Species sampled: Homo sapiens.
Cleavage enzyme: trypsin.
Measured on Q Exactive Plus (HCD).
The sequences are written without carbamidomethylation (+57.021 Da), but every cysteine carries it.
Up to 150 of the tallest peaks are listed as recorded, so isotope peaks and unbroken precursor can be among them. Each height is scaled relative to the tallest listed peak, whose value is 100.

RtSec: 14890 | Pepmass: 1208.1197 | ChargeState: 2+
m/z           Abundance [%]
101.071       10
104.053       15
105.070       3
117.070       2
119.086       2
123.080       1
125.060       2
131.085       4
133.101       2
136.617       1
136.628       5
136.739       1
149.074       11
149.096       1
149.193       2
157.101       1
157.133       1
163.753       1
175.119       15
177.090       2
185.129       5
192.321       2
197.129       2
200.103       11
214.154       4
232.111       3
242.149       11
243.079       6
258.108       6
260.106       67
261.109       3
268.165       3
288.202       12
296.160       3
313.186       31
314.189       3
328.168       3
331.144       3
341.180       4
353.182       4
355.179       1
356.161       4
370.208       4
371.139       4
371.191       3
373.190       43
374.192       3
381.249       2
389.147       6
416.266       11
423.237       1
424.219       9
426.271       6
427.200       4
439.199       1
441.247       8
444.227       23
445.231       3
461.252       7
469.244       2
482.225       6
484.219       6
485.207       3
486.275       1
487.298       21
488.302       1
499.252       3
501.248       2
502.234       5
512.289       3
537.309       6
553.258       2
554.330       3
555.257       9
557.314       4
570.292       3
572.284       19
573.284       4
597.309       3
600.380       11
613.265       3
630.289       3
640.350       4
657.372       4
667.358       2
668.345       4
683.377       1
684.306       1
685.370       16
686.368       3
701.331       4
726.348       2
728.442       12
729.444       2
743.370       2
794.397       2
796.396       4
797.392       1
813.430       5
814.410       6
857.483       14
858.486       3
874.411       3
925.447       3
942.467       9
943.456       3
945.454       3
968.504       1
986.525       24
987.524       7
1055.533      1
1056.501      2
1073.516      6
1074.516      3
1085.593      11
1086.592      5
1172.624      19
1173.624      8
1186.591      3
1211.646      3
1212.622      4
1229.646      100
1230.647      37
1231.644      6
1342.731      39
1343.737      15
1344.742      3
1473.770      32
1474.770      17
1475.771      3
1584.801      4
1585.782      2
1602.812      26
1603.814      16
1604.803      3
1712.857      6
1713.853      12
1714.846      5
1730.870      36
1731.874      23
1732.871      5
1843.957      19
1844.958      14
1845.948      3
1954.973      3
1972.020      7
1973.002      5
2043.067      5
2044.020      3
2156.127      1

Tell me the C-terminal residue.
R (arginine).

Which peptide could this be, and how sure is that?
MQLAQIQEMIGSVEEQLAQLR
Confidence: 99%

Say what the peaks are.
175.119: y1
288.202: y2
487.298: y4
600.380: y5
728.442: y6
857.483: y7
986.525: y8
1085.593: y9
1172.624: y10
1229.646: y11
1342.731: y12
1473.770: y13
1602.812: y14
1730.870: y15
1843.957: y16
1972.020: y17
2043.067: y18
2156.127: y19
260.106: b2
373.190: b3
444.227: b4
572.284: b5
685.370: b6
813.430: b7
942.467: b8
1073.516: b9
1186.591: b10
1211.646: y11-18
1212.622: y11-17
1584.801: y14-18
1585.782: y14-17
1712.857: y15-18
1713.853: y15-17
1954.973: y17-17
243.079: b2-17
355.179: b3-18
356.161: b3-17
427.200: b4-17
555.257: b5-17
667.358: b6-18
668.345: b6-17
796.396: b7-17
925.447: b8-17
232.111: a2
657.372: a6
157.133: internal LA-28
185.129: internal LA
200.103: internal AQ
214.154: internal QL-28
242.149: internal QL
258.108: internal QE
313.186: internal QLA
353.182: internal IQE-18
370.208: internal QIQ
371.139: internal QEM-18
371.191: internal IQE
389.147: internal QEM
426.271: internal LAQI
441.247: internal QLAQ
499.252: internal QIQE
502.234: internal IQEM
101.071: Q immonium
104.053: M immonium
261.109: b2 iso1
314.189: internal QLA iso1
374.192: b3 iso1
445.231: b4 iso1
488.302: y4 iso1
573.284: b5 iso1
686.368: b6 iso1
729.444: y6 iso1
797.392: b7-17 iso1
858.486: y7 iso1
987.524: y8 iso1
1074.516: b9 iso1
1086.592: y9 iso1
1173.624: y10 iso1
1230.647: y11 iso1
1231.644: y11 iso2
1343.737: y12 iso1
1344.742: y12 iso2
1474.770: y13 iso1
1475.771: y13 iso2
1603.814: y14 iso1
1714.846: y15-17 iso1
1731.874: y15 iso1
1732.871: y15 iso2
1844.958: y16 iso1
1845.948: y16 iso2

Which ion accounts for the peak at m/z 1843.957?
The peak at m/z 1843.957 belongs to y16, i.e. the last 16 residues (IQEMIGSVEEQLAQLR), charge 1+.

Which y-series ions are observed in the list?
y1, y2, y4, y5, y6, y7, y8, y9, y10, y11, y12, y13, y14, y15, y16, y17, y18 and y19.